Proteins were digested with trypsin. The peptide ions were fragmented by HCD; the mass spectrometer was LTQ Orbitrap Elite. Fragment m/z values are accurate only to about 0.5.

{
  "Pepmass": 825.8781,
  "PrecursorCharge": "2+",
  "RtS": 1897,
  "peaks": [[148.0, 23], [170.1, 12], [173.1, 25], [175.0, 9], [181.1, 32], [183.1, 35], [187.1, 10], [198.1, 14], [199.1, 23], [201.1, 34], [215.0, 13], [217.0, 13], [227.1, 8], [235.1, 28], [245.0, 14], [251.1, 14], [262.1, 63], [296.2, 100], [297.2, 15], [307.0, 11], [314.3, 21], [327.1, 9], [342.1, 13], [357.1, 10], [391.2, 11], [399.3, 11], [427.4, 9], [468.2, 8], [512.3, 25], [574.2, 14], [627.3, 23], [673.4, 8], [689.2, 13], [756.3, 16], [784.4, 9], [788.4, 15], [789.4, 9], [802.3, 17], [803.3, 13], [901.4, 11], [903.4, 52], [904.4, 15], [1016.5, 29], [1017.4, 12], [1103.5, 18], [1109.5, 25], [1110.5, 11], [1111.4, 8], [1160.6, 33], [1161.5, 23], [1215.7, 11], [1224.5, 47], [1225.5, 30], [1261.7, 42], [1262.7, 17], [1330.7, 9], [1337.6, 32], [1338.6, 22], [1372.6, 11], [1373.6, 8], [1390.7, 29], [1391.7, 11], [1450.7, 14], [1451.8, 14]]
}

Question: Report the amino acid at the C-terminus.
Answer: E, glutamate.

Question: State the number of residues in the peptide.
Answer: A total of 15 residues.

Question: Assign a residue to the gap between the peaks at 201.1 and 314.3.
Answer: The observed gap, 113.2, agrees with the residue mass of leucine or isoleucine (L/I), 113.1.

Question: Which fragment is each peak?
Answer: 148.0: y1, 235.1: y2, 802.3: y7, 1109.5: y10, 1224.5: y11, 1337.6: y12, 1450.7: y13, 201.1: b2, 314.3: b3, 427.4: b4, 784.4: y7-H2O, 183.1: b2-H2O, 296.2: b3-H2O, 173.1: a2, 399.3: a4, 1110.5: y10 iso1, 1225.5: y11 iso1, 1338.6: y12 iso1, 1451.8: y13 iso1

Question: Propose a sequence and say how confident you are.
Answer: VTLIDGSYHEVDSSE
Probability: 99%
Competing matches: none

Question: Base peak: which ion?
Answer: It is b3-H2O at m/z 296.2: the first 3 residues (VTL), charge 1+ after loss of water.

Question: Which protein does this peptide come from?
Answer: Elongation factor G (fusA, B8I5N7, Ruminiclostridium cellulolyticum), residues 563 to 577.

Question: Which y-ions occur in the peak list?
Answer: y1, y2, y7, y10, y11, y12 and y13.

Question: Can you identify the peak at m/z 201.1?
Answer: Assignment for m/z 201.1: b2, i.e. the first 2 residues (VT), charge 1+.